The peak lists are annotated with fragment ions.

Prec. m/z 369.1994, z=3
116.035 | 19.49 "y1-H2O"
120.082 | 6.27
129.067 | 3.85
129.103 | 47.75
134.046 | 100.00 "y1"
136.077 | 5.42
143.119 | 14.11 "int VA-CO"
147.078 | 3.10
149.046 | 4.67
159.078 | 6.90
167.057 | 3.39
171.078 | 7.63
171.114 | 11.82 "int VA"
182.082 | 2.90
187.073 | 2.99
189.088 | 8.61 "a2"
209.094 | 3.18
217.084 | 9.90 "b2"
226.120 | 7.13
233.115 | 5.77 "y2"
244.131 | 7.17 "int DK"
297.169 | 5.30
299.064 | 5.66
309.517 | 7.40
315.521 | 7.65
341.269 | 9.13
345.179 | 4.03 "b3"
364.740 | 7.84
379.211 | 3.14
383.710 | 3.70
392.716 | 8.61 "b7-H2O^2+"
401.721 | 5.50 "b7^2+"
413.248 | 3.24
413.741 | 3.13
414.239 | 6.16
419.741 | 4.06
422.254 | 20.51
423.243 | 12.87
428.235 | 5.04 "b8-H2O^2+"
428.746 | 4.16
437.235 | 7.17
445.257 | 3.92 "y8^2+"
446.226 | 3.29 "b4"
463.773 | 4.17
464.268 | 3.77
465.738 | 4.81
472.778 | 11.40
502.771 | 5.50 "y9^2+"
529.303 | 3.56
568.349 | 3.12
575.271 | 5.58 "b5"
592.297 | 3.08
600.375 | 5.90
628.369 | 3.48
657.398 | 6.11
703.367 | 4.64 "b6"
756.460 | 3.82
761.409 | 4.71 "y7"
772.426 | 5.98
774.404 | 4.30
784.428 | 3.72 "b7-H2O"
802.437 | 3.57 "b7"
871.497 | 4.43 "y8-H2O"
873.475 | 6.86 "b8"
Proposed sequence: TDKTEKVAVD (firm)
Molecular formula: C46H80N12O19

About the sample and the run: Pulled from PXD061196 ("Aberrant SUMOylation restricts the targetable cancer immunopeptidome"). Origin (species): Homo sapiens. The study asks how aberrant SUMOylation shapes the HLA class-I immunopeptidome of lymphoma and other cancer cells. A panel of lymphoma cell lines was profiled by HLA-I ligandomics, and selected lines were treated with the SUMOylation inhibitor subasumstat (TAK-981), IFN-gamma or both. This deposit holds a single HLA class-I ligand run from one untreated panel cell line. Recorded for this sample: strain: Karpas-1106P; material: cells (cell line); health: primary mediastinal large B-cell lymphoma; extract: HLA class-I bound peptides (W6/32 immunopurification). Digestion protocol: none (no protease). How were the spectra acquired? On Q Exactive, using HCD.